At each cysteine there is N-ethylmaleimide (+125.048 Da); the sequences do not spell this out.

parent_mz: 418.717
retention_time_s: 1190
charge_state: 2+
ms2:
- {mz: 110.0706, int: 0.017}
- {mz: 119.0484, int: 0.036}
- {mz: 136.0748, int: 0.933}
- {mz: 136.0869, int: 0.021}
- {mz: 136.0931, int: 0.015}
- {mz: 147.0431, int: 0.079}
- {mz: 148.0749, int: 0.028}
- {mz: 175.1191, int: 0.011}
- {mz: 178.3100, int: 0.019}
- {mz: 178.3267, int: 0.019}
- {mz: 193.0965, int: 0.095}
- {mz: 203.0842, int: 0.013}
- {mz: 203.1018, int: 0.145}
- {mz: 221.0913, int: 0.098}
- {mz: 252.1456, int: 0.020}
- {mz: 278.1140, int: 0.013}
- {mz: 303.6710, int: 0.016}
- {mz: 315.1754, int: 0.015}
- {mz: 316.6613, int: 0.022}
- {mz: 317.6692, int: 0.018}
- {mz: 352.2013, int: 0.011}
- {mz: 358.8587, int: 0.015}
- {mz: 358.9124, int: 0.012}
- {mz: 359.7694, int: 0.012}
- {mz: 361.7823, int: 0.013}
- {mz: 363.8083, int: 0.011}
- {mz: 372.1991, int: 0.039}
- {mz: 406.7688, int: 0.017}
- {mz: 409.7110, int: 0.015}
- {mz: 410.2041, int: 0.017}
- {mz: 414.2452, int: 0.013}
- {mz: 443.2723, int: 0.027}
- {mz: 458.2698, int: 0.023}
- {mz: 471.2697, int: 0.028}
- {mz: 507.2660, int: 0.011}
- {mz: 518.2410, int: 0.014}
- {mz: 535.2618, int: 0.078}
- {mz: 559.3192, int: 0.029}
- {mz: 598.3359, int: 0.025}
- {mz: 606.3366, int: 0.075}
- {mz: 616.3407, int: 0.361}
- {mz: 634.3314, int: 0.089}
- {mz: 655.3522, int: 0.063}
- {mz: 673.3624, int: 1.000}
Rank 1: YGGTRVPS, probability 99%
Mods: none
Elemental formula: C36H57N11O12
Calculated monoisotopic mass: 835.4188 Da
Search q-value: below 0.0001
Observed mass: 835.419 Da
Explained peaks:
  673.3624 y7
  136.0748 Y immonium
  616.3407 y6
  203.1018 y2
  221.0913 b2
  193.0965 a2
  634.3314 b6
  535.2618 b5
  606.3366 a6
  655.3522 y7-H2O
  372.1991 int(GGTR)
  559.3192 y5
  598.3359 y6-H2O
  458.2698 y4
  317.6692 b6++
  410.2041 parent-NH3++
  409.7110 parent-H2O++
  315.1754 int(GTR)
  518.2410 b5-NH3
  414.2452 int(GTRV)
  278.1140 b3
  203.0842 b2-H2O
  507.2660 a5

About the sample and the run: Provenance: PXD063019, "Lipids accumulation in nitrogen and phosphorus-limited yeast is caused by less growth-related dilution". Species in the dataset: Yarrowia lipolytica and Rhodotorula toruloides. Sample details: strain: IFO0880; material: cells; method: label-free data-dependent acquisition, Orbitrap Fusion Lumos. Protease for the digest: trypsin. The technique used to fragment the peptides was HCD.